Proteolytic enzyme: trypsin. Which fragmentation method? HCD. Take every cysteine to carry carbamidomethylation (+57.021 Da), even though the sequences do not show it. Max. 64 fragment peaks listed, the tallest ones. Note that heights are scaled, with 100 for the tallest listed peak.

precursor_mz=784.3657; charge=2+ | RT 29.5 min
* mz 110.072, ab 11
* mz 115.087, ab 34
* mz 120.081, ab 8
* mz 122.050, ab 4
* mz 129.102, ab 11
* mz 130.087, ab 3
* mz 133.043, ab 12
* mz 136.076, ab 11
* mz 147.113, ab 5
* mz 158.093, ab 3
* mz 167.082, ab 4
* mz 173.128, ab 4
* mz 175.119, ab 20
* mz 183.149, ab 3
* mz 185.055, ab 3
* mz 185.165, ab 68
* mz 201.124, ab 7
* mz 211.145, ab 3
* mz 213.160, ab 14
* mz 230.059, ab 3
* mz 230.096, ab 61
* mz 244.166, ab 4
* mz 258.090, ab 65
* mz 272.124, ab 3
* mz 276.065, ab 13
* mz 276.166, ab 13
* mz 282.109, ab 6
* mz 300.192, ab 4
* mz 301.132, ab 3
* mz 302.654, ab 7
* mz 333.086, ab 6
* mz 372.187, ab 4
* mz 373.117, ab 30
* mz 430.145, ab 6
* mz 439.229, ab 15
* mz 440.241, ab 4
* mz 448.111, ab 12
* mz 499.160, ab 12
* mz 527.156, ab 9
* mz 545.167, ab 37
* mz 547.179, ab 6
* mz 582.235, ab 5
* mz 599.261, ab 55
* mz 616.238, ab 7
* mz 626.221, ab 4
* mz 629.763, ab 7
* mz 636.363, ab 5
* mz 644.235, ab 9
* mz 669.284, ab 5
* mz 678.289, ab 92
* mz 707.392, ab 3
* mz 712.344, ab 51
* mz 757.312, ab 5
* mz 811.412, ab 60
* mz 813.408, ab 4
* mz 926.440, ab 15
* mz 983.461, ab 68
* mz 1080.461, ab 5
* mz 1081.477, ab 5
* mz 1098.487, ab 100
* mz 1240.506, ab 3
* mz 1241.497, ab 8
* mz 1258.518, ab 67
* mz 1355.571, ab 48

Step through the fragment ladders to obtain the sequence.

The precursor ion (m/z 784.3657, charge 2+) has a neutral mass of 1566.717 Da.

Beginning at water plus a proton (19.018), read the y ions from the C-terminus:
y1 175.119: +156.101 = R
y2 276.166: +101.047 = T
y3 439.229: +163.063 = Y
y4 599.261: +160.032 = C(+57.02)
y5 712.344: +113.083 = L/I
y6 811.412: +99.068 = V
y7 926.440: +115.028 = D
y8 983.461: +57.021 = G
y9 1098.487: +115.026 = D
y10 1258.518: +160.031 = C(+57.02)
y11 1355.571: +97.053 = P
From the last y ion up to MH+: 212.15 = a mass that would fit L/I + V

In the b series, reading runs from the N-terminus and begins at a proton (1.007):
b2 213.160: +212.153 = a mass that would fit L/I + V
b? 757.312: +544.152 = a gap of unknown composition

These steps get as far as {212.153}PCDGDVLCYTR, leaving the gaps open. Any L could be I.

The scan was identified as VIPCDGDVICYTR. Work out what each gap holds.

212.153 = VI (calculated 212.152)
The peptide's calculated mass is 1566.717 Da.

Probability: 99%
Marked peaks: {"immonium C(cam)": 133.043, "immonium Y": 136.076, "y1-NH3+": 158.093, "y1+": 175.119, "internal-IP-CO": 183.149, "a2+": 185.165, "internal-IP": 211.145, "b2+": 213.160, "internal-PC-CO": 230.096, "internal-PC": 258.090, "internal-GDV": 272.124, "internal-CD": 276.065, "y2+": 276.166, "internal-CDG": 333.086, "internal-PCD": 373.117, "y3+": 439.229, "internal-CDGD": 448.111, "internal-PCDGD": 545.167, "y4-NH3+": 582.235, "y4+": 599.261, "y10++": 629.763, "internal-PCDGDV": 644.235, "y11-H2O++": 669.284, "y11++": 678.289, "y5+": 712.344, "b7+": 757.312, "y6+": 811.412, "y7+": 926.440, "y8+": 983.461, "y9+": 1098.487, "y10-H2O+": 1240.506, "y10-NH3+": 1241.497, "y10+": 1258.518, "y11+": 1355.571}